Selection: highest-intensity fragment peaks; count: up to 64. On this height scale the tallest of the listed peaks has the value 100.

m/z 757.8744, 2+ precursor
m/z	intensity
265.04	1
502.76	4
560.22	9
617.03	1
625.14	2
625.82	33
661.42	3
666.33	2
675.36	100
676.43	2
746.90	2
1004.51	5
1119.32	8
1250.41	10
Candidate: (+229.16)-FGVEQDVDMVF
Probability: 0.90
Modified residues: a TMT 6/10/11-plex tag on the N-terminus
Elemental formula: C66[13C]4H104N13[15N]O21S
Calculated mass: 1513.7326 Da
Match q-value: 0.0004
Source protein: Pyruvate kinase PKM (Pkm, P52480)
Residues: 231-241
Taxon: Mus musculus
Observed mass: 1513.734 Da
Termini: one end was not made by the enzyme
Residues whose order the peaks leave open: F1-V7, V10-F11
Peak assignments: y2 at 265.04, b7 at 1004.51, b8 at 1119.32, b9 at 1250.41

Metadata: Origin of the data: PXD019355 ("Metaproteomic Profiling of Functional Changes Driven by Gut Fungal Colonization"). The specimen is from Mus musculus. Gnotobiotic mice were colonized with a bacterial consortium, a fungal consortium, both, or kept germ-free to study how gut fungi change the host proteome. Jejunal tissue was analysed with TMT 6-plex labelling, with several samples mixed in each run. Recorded for this sample: material: jejunal tissue. The proteins underwent trypsin digestion. The spectra come from Orbitrap Fusion Lumos, and fragmentation was by CID. Low-resolution MS/MS; allow 0.5 m/z on fragment masses.